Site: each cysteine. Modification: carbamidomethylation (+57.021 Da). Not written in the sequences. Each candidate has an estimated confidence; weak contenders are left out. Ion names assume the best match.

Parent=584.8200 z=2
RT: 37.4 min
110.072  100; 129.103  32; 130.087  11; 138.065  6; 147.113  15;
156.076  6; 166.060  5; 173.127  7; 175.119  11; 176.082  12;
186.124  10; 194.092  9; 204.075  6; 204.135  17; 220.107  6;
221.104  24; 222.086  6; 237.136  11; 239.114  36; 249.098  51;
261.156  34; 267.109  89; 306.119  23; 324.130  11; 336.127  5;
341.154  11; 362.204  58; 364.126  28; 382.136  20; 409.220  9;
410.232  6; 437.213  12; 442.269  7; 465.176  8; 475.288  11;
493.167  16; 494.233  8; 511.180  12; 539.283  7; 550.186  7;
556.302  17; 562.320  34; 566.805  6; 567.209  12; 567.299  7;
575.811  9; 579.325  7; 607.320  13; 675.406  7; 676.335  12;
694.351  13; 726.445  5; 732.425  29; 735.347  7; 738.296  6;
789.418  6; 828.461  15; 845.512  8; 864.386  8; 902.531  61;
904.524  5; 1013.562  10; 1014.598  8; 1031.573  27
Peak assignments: 147.11: y1 | 204.14: y2 | 261.16: y3 | 362.20: y4 | 475.29: y5 | 562.32: y6 | 675.41: y7 | 732.43: y8 | 845.51: y9 | 902.53: y10 | 1031.57: y11 | 267.11: b2 | 324.13: b3 | 437.21: b4 | 494.23: b5 | 607.32: b6 | 694.35: b7 | 129.10: y1-18 | 130.09: y1-17 | 186.12: y2-18 | 1013.56: y11-18 | 249.10: b2-18 | 306.12: b3-18 | 239.11: a2 | 409.22: a4 | 579.33: a6 | 575.81: p-18^2 | 110.07: imm. H
Match: HEGLGISITGGK (very high, 99%)
Mods: none | Chemical formula: C50H85N15O17 | Intensity explained: 68% | Precursor neutral mass: 1167.625 Da | Order not shown by the fragments: none

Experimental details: Species: Homo sapiens. Fragmentation | HCD.